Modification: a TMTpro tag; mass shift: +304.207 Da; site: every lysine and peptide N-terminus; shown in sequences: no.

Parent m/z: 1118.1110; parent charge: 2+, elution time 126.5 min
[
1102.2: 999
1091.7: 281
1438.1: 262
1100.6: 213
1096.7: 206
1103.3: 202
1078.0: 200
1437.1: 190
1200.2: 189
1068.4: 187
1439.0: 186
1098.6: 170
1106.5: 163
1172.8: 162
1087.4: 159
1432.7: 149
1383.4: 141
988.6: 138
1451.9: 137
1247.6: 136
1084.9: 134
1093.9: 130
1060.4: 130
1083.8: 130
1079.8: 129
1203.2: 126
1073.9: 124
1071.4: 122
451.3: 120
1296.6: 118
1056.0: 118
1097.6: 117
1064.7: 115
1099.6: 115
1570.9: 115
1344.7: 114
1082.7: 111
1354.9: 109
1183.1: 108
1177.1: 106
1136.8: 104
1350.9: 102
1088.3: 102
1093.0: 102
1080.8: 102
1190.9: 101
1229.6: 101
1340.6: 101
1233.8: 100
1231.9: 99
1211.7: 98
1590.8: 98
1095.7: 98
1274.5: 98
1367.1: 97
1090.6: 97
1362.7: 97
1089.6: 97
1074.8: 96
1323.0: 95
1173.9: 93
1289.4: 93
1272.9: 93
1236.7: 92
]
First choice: AGLVVEDALFETLPSDVR
How sure: very likely
Runners-up: none found
Modifications: only the fixed ones
Precursor error: -2.0 ppm
Explained intensity: 9%
Backbone bonds with an ion: 4 of 17
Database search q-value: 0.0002
Protein's organism: Homo sapiens
Fragment assignments: 1172.8 -> b9; 988.6 -> b7; 1247.6 -> y11; 1344.7 -> y12-18; 1590.8 -> y14; 1362.7 -> y12; 1173.9 -> b9 13C

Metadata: The biological source of the sample is Homo sapiens. Trypsin digestion with RapiGest, TMTpro 16plex labelling, C18 SPE, Accucore150 column 180 min gradient, Orbitrap Fusion Lumos, MS3 TMT with real-time search. Recorded for this sample: strain: HEK293T; material: cultured cells; extract: AHA-labelled newly synthesized proteins, streptavidin enrichment. The digest was prepared with trypsin. MS/MS on Orbitrap Fusion Lumos, fragmentation by CID. Expect fragment mass errors of up to 0.5 m/z.